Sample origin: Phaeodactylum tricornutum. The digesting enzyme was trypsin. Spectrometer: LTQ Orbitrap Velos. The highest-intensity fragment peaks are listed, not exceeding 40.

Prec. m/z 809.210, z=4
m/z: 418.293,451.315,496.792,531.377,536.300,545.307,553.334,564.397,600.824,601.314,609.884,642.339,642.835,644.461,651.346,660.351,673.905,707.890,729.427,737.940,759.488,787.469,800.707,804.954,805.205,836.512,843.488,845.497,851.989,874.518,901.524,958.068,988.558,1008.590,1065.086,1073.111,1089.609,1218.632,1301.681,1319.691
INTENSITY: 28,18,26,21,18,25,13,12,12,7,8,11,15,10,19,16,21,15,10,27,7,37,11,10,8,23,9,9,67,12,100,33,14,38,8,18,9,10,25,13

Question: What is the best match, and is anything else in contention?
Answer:
1. (+304.21)-IILDDNTETIVEVQQLLGDNK(+304.21)VR (very high, 99%)

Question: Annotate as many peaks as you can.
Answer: 418.293 is b1, 496.792 is y6++, 531.377 is b2, 553.334 is y7++, 644.461 is b3, 673.905 is y9++, 729.427 is y10-NH3++, 737.940 is y10++, 759.488 is b4, 787.469 is y11++, 804.954 is p-NH3++++, 805.205 is p-NH3++++ isotope, 851.989 is y12++, 874.518 is b5, 901.524 is y13++, 958.068 is y14++, 988.558 is b6, 1008.590 is y15++, 1073.111 is y16++, 1089.609 is b7, 1301.681 is b9-H2O, 1319.691 is b9

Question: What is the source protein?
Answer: ATP synthase subunit beta, chloroplastic (atpB, A0T0D2), residues 37 to 59.

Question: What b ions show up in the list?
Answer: b1, b2, b3, b4, b5, b6, b7 and b9.